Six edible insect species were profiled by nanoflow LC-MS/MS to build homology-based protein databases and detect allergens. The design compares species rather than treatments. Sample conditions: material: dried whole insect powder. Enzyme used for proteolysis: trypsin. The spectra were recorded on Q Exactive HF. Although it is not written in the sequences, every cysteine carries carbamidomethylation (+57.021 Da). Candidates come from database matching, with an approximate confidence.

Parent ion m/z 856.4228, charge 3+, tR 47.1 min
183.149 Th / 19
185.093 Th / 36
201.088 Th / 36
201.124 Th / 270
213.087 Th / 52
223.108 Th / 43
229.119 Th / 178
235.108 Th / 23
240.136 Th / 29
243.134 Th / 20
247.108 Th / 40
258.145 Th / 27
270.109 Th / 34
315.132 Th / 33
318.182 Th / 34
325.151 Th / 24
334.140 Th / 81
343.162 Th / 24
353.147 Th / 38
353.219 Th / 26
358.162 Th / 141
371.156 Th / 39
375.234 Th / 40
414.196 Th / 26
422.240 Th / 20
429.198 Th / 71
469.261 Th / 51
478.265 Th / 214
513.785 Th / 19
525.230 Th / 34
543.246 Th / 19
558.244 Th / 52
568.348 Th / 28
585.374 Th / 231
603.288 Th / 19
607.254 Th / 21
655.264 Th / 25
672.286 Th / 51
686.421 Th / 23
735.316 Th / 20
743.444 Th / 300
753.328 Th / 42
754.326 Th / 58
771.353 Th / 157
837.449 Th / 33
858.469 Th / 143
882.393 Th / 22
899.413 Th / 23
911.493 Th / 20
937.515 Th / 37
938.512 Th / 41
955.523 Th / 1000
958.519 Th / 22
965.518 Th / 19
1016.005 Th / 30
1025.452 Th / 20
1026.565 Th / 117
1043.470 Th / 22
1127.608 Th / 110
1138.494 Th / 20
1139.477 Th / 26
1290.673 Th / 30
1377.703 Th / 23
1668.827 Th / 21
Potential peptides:
#1 DLEAENVQGSFSYTAPDGTPISLR, 0.99
Mods: none | Elemental formula: C111H171N29O41 | Calculated monoisotopic mass: 2566.2187 Da | Intensity explained: 84% | Backbone bonds with an ion: 18 of 23 | Source protein: Endocuticle structural glycoprotein Abd-2 (Abd-2, A0A222NTA3) | Protein positions: 76-99 | Neutral mass: 2566.247 Da
Explained peaks: y3 = 375.23; y5 = 585.37; y6 = 686.42; y7 = 743.44; y8 = 858.47; y9 = 955.52; y9^2 = 478.27; y10 = 1026.57; y10^2 = 513.79; y11 = 1127.61; y12 = 1290.67; y13 = 1377.70; y16 = 1668.83; b2 = 229.12; b3 = 358.16; b4 = 429.20; b5 = 558.24; b6 = 672.29; b7 = 771.35; b8 = 899.41; b10 = 1043.47; y5-NH3 = 568.35; y9-H2O = 937.52; y9-H2O^2 = 469.26; b6-NH3 = 655.26; b7-NH3 = 754.33; b8-NH3 = 882.39; b10-H2O = 1025.45; a2 = 201.12; internal-PD-CO = 185.09; internal-EA = 201.09; internal-PD = 213.09; internal-SF = 235.11; internal-LE = 243.13; internal-PDG = 270.11; internal-AEN = 315.13; internal-ENV-H2O = 325.15; internal-ENV = 343.16; internal-PDGT = 371.16; y9-H2O 13C = 938.51